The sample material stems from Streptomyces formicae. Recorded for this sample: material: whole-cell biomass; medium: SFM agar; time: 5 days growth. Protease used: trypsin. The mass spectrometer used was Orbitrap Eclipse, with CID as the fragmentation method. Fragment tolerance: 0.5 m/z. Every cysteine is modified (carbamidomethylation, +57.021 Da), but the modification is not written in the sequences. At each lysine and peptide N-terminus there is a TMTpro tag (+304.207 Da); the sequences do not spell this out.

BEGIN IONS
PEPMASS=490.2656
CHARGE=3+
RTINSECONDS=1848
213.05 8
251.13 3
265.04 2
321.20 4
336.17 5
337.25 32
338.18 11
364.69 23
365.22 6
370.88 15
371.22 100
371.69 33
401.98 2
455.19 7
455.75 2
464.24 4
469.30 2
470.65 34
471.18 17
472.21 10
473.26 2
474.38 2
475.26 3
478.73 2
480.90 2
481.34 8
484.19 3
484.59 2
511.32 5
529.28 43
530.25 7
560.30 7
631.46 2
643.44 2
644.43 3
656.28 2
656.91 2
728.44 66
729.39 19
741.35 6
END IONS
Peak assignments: y5 = 560.30 | y7 = 728.44 | y7++ = 364.69 | y9++ = 470.65 | b2 = 529.28 | b4 = 741.35 | b4++ = 371.22 | b6++ = 455.19 | b2-H2O = 511.32 | b2 isotope = 530.25 | y7 isotope = 729.39
Candidate: SHPDPAGTQVR
Probability correct: 99%
Precursor mass error: -0.3 ppm | Bonds covered: 3 of 10 | Protein match: N-acylneuraminate cytidylyltransferase (KY5_4997, A0A291QF02) | Protein positions: 2-12 | Protein's organism: Streptomyces formicae | Measured neutral mass: 1467.775 Da | Residues whose order the peaks leave open: S1-H2, P3-D4, P5-A6, G7-R11